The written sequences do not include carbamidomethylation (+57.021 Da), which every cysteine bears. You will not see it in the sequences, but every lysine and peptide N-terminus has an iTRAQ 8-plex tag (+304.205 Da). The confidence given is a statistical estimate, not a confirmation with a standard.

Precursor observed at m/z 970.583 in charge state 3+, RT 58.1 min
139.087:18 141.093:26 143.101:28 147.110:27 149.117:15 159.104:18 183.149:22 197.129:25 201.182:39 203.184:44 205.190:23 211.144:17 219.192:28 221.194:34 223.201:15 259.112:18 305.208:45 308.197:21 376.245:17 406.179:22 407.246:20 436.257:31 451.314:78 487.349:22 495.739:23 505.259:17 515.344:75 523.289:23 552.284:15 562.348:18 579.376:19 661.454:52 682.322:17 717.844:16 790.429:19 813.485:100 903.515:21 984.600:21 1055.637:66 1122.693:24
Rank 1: PIPISTAAPPIQSPLPVIPHQK, 90%
Modified residues: only the fixed ones
Matched intensity: 44%
Bonds covered: 7 of 21
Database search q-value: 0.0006
Neutral mass: 2908.727 Da
Residues the ladder does not order: P1-I2, P3-A7, P9-L15, P16-I18, P19-H20
Ions assigned: 308.197 (int. PPI); 407.246 (y4(2+)); 436.257 (int. PPIQ); 451.314 (y1); 487.349 (a2); 515.344 (b2); 523.289 (int. PPIQS); 562.348 (y2-17); 579.376 (y2); 813.485 (y4); 984.600 (b7); 1055.637 (b8); 1122.693 (y7)

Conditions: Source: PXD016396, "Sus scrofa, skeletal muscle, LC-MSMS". Biological source: Sus scrofa domesticus. Sample conditions: run type: fraction series; strain: Duroc x Landrace x Large White crossbred; material: longissimus dorsi skeletal muscle; multiplexed diets: control (1.31% lysine), lysine deficiency (0.83% lysine), lysine rescue, pooled reference; fraction: 14. Proteolytic enzyme: trypsin. Fragmentation: HCD; instrument: Orbitrap Fusion.